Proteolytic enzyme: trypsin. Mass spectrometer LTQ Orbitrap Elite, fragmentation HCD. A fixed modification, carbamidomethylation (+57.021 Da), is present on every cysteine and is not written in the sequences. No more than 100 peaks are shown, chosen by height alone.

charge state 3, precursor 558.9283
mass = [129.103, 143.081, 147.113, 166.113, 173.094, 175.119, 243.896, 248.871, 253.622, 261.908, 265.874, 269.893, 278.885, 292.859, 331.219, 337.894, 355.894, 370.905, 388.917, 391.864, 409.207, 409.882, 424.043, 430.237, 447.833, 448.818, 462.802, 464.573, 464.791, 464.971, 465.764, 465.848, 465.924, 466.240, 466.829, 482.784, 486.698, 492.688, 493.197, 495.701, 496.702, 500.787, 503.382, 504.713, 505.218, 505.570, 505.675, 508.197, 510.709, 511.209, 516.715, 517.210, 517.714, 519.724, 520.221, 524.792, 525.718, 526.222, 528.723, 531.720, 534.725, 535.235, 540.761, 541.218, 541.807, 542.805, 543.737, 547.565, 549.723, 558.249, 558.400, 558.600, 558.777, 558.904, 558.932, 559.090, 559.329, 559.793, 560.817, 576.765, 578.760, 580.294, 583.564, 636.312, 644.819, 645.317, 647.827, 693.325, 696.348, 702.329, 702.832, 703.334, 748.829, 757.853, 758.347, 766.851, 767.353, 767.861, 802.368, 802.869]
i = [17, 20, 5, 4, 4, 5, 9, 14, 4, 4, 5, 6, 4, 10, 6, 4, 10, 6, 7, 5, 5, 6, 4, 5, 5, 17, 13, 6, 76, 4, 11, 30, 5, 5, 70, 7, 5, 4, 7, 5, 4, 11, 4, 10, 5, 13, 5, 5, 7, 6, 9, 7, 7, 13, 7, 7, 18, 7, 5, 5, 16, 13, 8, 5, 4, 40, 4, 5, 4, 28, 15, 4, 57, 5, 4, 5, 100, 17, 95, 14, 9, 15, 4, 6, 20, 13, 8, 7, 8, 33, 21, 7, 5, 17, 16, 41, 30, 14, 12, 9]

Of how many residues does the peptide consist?
15 residues long.

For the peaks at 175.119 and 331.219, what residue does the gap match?
The match is arginine (R): gap 156.100, residue mass 156.101.

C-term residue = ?
That is arginine (R).

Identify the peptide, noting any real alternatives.
AAEDENDAKVEGDRR
Chance of being right: 0.99

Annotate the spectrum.
| m/z | ion |
|---|---|
| 175.119 | y1 |
| 331.219 | y2 |
| 166.113 | y2(2+) |
| 430.237 | y7(2+) |
| 465.764 | y8(2+) |
| 580.294 | y10(2+) |
| 644.819 | y11(2+) |
| 702.329 | y12(2+) |
| 766.851 | y13(2+) |
| 802.368 | y14(2+) |
| 143.081 | b2 |
| 693.325 | y12-H2O(2+) |
| 757.853 | y13-H2O(2+) |
| 645.317 | y11(2+) 13C |
| 702.832 | y12(2+) 13C |
| 703.334 | y12(2+) 13C2 |
| 767.353 | y13(2+) 13C |
| 767.861 | y13(2+) 13C2 |
| 802.869 | y14(2+) 13C |

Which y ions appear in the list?
y1, y2, y7, y8, y10, y11, y12, y13 and y14.